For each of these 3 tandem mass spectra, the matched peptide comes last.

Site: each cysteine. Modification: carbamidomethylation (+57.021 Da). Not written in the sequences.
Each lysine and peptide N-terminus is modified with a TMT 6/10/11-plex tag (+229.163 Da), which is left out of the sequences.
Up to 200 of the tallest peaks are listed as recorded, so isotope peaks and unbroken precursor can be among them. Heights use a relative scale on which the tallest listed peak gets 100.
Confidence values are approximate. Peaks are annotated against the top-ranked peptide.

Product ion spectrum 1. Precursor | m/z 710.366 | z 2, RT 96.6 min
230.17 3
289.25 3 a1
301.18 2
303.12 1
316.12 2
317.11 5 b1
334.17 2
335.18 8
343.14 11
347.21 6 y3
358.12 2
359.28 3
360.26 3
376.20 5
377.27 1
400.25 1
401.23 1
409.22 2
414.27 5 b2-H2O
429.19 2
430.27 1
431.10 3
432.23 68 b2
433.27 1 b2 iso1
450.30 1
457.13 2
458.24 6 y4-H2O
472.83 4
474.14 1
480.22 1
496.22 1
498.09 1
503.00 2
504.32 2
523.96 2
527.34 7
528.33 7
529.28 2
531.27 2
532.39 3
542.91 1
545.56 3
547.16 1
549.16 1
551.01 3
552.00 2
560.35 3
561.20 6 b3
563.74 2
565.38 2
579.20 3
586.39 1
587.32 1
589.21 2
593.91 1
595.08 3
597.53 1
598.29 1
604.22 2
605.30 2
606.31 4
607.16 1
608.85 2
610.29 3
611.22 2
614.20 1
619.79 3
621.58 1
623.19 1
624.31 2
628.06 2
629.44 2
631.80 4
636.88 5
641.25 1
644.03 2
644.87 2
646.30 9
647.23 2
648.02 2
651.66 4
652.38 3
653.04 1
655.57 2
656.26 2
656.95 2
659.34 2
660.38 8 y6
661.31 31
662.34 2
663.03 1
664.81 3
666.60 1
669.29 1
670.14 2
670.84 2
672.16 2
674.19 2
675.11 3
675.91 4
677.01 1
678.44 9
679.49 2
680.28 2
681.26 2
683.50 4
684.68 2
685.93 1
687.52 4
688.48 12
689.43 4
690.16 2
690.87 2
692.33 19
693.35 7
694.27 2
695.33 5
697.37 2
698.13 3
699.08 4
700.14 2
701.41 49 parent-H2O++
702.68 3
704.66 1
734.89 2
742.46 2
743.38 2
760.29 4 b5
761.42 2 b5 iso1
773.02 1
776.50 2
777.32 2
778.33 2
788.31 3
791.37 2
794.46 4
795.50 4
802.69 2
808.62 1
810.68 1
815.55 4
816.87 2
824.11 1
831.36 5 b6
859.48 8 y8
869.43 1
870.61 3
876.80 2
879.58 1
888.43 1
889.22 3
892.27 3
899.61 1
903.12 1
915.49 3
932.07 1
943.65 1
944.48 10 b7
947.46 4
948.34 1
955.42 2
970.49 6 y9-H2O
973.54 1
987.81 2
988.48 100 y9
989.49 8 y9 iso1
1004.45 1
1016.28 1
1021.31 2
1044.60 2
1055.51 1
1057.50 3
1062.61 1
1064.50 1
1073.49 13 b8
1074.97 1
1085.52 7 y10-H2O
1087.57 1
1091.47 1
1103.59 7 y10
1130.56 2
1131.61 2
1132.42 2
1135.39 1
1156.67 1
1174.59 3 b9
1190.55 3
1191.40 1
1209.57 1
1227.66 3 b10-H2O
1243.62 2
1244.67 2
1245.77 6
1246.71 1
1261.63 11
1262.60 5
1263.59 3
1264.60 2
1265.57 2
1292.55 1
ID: SN(+0.98)EAQAIETAR
Match probability: 99%

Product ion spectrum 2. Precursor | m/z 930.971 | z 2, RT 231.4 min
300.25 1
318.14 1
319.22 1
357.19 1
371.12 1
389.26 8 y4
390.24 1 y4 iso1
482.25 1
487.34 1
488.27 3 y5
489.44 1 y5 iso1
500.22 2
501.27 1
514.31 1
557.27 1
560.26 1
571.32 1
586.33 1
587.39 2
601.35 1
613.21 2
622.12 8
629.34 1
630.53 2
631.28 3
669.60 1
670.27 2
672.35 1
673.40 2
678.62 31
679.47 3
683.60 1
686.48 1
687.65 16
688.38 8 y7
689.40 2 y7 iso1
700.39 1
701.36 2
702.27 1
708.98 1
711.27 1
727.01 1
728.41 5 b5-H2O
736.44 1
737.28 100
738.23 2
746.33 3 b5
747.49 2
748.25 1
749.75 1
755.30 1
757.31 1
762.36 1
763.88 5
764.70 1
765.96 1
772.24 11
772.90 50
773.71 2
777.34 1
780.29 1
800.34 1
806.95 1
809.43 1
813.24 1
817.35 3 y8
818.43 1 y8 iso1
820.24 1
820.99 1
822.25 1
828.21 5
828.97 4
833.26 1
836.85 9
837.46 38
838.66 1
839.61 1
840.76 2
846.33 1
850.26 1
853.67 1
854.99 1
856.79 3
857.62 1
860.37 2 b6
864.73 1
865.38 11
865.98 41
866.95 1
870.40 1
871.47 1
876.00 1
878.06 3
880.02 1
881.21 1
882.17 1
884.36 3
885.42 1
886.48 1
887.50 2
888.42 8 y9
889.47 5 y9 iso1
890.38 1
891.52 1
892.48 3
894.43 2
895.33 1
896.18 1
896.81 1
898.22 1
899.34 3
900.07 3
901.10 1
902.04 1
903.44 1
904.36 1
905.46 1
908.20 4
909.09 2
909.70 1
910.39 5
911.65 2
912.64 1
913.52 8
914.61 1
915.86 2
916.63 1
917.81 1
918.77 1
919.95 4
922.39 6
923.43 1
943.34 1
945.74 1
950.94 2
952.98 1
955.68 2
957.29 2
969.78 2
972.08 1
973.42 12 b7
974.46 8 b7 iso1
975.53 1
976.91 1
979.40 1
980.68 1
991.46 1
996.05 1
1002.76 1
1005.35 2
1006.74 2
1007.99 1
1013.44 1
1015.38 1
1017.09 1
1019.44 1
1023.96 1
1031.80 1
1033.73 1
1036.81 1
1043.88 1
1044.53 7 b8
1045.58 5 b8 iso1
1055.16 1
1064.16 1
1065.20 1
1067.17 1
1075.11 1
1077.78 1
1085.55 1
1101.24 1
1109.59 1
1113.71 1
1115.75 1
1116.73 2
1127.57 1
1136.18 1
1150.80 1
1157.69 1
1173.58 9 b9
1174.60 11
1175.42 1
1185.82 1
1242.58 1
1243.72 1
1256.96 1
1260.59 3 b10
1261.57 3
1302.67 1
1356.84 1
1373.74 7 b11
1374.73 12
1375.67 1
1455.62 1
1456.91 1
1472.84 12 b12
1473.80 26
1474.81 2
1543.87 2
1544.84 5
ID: DTNGENIAESLVAEGL
Match probability: 90%

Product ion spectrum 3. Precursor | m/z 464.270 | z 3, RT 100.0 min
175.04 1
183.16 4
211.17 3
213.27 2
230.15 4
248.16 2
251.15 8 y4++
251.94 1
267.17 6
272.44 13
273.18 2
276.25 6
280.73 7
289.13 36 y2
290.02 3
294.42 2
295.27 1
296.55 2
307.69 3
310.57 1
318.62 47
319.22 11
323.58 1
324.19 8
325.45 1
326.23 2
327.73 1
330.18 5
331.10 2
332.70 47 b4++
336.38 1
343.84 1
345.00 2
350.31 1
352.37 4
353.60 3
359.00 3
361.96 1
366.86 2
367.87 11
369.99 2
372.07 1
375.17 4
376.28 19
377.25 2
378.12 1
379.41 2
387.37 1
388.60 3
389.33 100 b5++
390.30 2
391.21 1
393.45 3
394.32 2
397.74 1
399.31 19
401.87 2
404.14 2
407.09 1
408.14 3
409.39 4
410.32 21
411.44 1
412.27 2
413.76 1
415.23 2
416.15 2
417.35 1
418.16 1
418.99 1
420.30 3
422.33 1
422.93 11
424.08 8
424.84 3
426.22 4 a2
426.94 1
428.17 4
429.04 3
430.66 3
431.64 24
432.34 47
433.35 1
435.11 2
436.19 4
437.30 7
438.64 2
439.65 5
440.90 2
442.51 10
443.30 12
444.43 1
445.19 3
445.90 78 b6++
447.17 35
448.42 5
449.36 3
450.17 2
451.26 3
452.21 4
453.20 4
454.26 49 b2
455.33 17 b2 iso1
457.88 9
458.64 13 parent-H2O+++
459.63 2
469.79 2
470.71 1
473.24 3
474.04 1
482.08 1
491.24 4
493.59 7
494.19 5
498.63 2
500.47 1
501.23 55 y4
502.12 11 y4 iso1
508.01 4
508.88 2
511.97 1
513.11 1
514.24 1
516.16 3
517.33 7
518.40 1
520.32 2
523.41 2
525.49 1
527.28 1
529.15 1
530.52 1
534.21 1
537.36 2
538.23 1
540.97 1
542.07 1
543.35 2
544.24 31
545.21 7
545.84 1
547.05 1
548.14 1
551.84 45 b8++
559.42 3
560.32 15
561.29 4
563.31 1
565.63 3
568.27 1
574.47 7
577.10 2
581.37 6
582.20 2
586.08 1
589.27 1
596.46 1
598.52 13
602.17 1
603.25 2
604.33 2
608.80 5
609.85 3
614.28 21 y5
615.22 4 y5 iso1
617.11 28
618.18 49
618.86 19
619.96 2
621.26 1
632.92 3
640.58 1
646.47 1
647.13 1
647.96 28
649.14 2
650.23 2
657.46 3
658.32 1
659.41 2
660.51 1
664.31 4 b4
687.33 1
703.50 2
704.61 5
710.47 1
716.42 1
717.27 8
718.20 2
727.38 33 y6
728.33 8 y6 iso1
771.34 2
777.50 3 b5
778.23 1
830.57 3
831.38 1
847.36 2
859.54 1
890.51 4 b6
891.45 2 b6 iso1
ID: SHPLLIPDNR
Match probability: 99%

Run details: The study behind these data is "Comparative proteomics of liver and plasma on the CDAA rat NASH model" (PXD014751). The origin of the sample is Rattus norvegicus. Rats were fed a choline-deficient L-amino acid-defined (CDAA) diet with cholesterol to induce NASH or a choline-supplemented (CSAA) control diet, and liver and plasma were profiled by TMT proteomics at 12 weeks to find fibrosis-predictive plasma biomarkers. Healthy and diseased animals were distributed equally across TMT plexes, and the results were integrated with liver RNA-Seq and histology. Recorded for this sample: strain: Han Wistar (RjHan:WI); time: 12 weeks on diet; diet: CDAA and CSAA animals mixed in one TMT plex. Peptides were produced with trypsin as the protease. The fragmentation method was CID, and the measurements were made on Orbitrap Fusion Lumos. Low-resolution MS/MS; allow 0.5 m/z on fragment masses.